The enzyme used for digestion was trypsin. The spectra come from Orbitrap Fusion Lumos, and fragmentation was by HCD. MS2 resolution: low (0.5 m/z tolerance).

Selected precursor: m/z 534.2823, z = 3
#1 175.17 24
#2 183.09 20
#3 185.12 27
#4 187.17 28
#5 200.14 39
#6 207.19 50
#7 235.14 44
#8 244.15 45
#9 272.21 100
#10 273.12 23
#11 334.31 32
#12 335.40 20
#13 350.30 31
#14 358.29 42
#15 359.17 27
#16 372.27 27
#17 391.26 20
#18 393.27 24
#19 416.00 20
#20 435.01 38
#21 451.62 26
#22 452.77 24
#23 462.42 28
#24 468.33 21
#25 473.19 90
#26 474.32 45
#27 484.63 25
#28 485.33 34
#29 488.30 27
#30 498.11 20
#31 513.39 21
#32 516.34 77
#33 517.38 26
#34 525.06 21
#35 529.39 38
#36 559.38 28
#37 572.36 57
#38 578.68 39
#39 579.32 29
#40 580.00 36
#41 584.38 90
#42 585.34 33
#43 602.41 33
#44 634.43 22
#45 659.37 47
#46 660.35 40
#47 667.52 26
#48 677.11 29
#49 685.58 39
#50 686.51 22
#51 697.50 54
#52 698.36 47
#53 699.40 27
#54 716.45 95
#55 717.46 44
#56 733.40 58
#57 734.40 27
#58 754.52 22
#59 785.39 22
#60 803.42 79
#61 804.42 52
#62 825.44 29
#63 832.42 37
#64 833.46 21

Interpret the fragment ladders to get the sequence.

Converting the precursor at m/z 534.2823 (3+) to neutral mass gives 1599.825 Da.

y series, reading in from the C-terminus, initial value water plus a proton (19.018):
y2 244.15: +225.13 = a gap that may be K/Q + P (this step gives no order)
y3 358.29: +114.14 = N
y4 473.19: +114.90 = D
y5 572.36: +99.17 = V
y6 659.37: +87.01 = S
y7 716.45: +57.08 = G
y8 803.42: +86.97 = S
Gap from the last y ion to MH+: 797.41 = an unassigned stretch

The b ladder begins at 1.007 (a proton) and is read from the N-terminus:
b? 350.30: +349.29 = a gap that may be W + Y (this step gives no order)
b? 513.39: +163.09 = Y
b? 584.38: +70.99 = A
b? 697.50: +113.12 = L/I

From b 697.50, y 803.42 and the neutral mass: 100.92 = T

Combined: <349.29>YALTSGSVDN<225.13>. These steps give only the mass of each gap. Leu and Ile weigh the same, so both are written L.

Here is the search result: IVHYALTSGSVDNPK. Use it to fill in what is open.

349.29 Da is IVH, whose residues add up to 349.211.
225.13 Da is PK, whose residues add up to 225.148.
The peptide's calculated mass is 1599.826 Da.

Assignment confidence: almost certain, 99%
Interpreted peaks: 185.12: a2, 244.15: y2, 350.30: b3, 358.29: y3, 473.19: y4, 513.39: b4, 572.36: y5, 584.38: b5, 585.34: b5+i, 659.37: y6, 697.50: b6, 716.45: y7, 717.46: y7+i, 785.39: y8-H2O, 803.42: y8, 804.42: y8+i